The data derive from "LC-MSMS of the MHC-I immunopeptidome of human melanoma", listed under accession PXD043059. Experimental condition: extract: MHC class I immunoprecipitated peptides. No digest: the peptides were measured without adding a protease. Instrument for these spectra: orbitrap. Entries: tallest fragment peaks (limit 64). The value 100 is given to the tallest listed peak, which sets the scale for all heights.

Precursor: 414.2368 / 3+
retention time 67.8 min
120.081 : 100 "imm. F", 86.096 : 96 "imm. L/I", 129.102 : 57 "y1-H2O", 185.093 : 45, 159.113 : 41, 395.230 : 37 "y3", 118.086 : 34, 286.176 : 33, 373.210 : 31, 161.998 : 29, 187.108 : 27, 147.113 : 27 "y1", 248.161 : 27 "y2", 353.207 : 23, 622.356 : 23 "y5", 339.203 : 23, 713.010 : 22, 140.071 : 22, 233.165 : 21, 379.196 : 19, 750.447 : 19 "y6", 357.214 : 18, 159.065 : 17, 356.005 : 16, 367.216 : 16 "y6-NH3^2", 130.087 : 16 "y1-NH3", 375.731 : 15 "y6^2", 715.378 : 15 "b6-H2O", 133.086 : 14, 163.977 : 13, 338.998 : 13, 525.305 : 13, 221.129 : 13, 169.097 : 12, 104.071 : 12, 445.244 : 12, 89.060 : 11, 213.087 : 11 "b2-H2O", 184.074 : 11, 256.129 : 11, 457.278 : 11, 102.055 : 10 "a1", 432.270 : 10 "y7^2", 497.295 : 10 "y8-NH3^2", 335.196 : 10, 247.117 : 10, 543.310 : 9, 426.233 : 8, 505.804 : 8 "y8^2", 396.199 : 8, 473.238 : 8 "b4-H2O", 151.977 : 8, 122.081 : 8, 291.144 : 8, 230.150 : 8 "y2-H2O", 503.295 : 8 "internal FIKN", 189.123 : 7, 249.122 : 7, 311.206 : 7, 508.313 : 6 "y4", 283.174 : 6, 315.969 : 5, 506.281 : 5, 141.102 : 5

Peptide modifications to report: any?
No, nothing to report.

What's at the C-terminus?
Lysine, i.e. K.

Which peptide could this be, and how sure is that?
ETFIKNIFTK
Probability correct: 99%
Next best: n/a

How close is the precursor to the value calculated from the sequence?
+1.8 ppm, based on a calculated m/z of 414.2361.

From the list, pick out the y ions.
y1, y2, y3, y4, y5, y6, y7 and y8.

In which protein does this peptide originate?
DmX-like protein 1 (DMXL1, Q9Y485), residues 2606 to 2615.